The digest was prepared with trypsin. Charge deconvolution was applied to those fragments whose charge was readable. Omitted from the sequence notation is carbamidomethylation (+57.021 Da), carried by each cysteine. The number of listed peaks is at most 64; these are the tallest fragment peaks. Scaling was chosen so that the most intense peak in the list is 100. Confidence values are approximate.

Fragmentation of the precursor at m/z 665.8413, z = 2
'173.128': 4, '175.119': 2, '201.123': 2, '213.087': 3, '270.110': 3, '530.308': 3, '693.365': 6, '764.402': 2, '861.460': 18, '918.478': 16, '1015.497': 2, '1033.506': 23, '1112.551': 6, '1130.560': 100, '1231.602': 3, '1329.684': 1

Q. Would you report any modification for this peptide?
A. Yes, specifically deamidation on N4.

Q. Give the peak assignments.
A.
175.119 → y1
530.308 → y5
693.365 → y6
764.402 → y7
861.460 → y8
918.478 → y9
1033.506 → y10
1130.560 → y11
1231.602 → y12
201.123 → b2
173.128 → a2
213.087 → int. PN(deam)
270.110 → int. PN(deam)G

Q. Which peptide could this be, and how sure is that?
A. VTPN(deam)GPAYNAGLR
Confidence: high

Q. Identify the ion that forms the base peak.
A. The peak at m/z 1130.560 is assigned to y11, which represents the last 11 residues (PNGPAYNAGLR), charge 1+.